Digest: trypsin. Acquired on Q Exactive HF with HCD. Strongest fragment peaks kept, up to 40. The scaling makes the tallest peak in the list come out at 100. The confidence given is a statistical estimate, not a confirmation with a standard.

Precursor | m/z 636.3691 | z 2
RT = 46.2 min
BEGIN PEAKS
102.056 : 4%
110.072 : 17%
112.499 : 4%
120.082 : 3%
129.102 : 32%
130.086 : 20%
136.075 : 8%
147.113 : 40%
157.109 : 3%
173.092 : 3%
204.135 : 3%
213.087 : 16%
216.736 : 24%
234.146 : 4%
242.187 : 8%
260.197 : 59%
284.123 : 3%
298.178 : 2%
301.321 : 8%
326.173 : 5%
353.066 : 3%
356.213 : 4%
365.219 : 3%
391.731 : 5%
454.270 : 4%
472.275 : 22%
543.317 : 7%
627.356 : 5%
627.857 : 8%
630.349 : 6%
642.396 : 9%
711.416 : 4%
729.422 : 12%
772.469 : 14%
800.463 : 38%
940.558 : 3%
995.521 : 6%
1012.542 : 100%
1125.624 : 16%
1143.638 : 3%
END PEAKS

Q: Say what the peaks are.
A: b10+ (1012.542) | y2+ (260.197) | y1+ (147.113) | b8+ (800.463) | y1-H2O+ (129.102) | y4+ (472.275) | y1-NH3+ (130.086) | internal PD (213.087) | b11+ (1125.624) | a8+ (772.469) | b7+ (729.422) | b6+ (642.396) | precursor-NH3++ (627.857) | y2-H2O+ (242.187) | b5+ (543.317) | b10-NH3+ (995.521) | y6+ (630.349) | internal PDL (326.173) | b8-H2O++ (391.731) | precursor-H2O++ (627.356) | b7-H2O+ (711.416) | b7-H2O++ (356.213) | y4-H2O+ (454.270) | b7++ (365.219) | internal AT (173.092) | internal APD (284.123)

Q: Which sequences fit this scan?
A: RLATTVSAPDLK (prob. 99%)

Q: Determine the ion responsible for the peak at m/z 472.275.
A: m/z 472.275: y4+, the last 4 residues (PDLK), charge 1+.